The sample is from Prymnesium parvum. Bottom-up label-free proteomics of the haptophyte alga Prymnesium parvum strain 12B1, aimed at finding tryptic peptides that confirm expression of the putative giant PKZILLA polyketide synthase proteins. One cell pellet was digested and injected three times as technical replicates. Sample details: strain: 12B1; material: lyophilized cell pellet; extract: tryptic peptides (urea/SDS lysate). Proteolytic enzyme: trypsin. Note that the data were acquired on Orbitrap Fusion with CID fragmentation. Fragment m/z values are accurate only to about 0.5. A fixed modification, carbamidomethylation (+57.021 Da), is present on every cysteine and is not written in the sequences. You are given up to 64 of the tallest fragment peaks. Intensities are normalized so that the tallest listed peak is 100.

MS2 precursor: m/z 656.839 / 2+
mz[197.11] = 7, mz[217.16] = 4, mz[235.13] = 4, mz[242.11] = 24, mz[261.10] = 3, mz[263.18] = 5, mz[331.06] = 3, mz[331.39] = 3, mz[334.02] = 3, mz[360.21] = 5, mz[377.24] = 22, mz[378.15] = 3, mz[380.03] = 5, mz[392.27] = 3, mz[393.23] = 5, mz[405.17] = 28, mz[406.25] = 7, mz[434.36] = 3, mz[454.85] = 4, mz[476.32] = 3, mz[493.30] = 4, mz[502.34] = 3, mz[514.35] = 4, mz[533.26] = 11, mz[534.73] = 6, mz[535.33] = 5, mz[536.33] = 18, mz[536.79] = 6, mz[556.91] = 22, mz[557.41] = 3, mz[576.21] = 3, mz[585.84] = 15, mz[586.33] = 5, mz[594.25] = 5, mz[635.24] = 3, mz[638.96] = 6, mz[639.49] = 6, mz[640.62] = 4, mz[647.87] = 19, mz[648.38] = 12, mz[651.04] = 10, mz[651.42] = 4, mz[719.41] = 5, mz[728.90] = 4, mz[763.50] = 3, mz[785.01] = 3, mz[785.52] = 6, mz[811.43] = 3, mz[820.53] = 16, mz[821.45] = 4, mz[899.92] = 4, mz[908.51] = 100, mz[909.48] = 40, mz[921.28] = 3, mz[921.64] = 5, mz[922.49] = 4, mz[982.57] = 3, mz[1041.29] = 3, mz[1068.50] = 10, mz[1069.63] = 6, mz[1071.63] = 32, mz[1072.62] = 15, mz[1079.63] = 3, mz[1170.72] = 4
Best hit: AAVYPFETSLSK
ID confidence: 99%
PTMs: none
Elemental formula: C61H93N13O19
Backbone bonds with an ion: 7 of 11
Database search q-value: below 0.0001
Protein match: J domain-containing protein (AB1Y20_005650, A0AB34J7S9)
Position in protein: 309-320
Species: Prymnesium parvum
Residues the ladder does not order: F6-E7, S9-L10, S11-K12
Identified fragments: 217.16 (y2-NH3), 242.11 (b3), 377.24 (a4), 405.17 (b4), 434.36 (y4), 502.34 (b5), 535.33 (y5), 536.33 (y9^2), 585.84 (y10^2), 647.87 (p-H2O^2), 811.43 (y7), 908.51 (y8), 909.48 (y8 isotope), 1071.63 (y9), 1072.62 (y9 isotope), 1079.63 (b10), 1170.72 (y10)